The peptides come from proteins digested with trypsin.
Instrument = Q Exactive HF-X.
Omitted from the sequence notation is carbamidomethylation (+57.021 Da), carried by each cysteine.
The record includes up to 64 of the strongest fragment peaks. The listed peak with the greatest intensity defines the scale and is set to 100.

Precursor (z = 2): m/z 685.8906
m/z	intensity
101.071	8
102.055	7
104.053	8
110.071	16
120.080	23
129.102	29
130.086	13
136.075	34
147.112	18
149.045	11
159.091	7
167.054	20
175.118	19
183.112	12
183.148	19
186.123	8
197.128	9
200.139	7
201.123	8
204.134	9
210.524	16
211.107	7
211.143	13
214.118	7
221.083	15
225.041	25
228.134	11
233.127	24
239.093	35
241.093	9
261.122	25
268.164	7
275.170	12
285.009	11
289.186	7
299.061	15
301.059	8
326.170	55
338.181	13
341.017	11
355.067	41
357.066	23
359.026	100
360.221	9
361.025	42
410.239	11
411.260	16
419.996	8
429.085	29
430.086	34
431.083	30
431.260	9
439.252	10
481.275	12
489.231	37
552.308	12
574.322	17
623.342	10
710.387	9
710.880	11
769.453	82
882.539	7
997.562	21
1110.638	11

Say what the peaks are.
ion	m/z
y1	147.112
y3	289.186
y4	360.221
y5	431.260
y9	769.453
y10	882.539
y11	997.562
y12	1110.638
b2	261.122
b4	489.231
y1-H2O	129.102
y1-NH3	130.086
y2-H2O	200.139
y2-NH3	201.123
a2	233.127
internal AAA	214.118
internal PAV	268.164
internal PID	326.170
internal PAVAA	410.239
internal PIDI	439.252
internal PAVAAA	481.275
Y immonium	136.075

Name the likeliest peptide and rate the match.
YPIDIPAVAAAAAK
Match confidence: 0.99
Lower-ranked matches: none